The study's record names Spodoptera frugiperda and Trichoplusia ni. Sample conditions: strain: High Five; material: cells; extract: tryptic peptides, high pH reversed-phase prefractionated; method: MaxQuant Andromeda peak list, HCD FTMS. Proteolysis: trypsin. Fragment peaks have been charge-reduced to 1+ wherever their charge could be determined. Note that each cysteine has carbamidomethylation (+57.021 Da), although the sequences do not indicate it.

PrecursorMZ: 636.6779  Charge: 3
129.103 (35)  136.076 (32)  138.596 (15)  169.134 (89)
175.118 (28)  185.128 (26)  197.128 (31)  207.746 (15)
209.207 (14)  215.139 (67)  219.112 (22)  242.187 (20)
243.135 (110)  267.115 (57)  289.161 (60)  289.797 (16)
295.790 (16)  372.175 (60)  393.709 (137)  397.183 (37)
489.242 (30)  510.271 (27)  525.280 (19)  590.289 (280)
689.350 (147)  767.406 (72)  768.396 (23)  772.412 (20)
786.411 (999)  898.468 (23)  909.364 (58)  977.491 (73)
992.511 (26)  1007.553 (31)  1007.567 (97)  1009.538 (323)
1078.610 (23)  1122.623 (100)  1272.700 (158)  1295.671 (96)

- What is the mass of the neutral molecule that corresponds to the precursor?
  Using (m/z − 1.00728) × 3, the mass is 1907.012 Da.

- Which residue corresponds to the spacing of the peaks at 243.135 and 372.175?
  The spacing comes out at 129.040. That corresponds to glutamate (E), residue mass 129.043.

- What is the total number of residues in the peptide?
  18 residues long.

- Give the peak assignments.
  {"y1+": 175.12, "y2+": 289.16, "y4+": 489.24, "y5+": 590.29, "y6+": 689.35, "y7+": 786.41, "y7++": 393.71, "y13+": 1295.67, "b2+": 243.14, "b3+": 372.18, "b10+": 1009.54, "b11+": 1122.62, "y7-H2O+": 768.40, "b10-NH3+": 992.51, "a2+": 215.14, "int(PV-CO)": 169.13, "int(PV)": 197.13, "int(LK)": 242.19, "int(PGGAN)": 397.18}

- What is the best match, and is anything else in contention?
  IEELKPGGANIPVTAENR (prob. 0.99)

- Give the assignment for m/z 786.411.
  Assignment for m/z 786.411: y7+, i.e. the last 7 residues (PVTAENR), charge 1+.

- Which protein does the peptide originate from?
  Ubiquitin-protein ligase E3C (LOC118269654, A0A9R0EKJ6, Spodoptera frugiperda), residues 906 to 923; it is shared, with other genes numbering 2.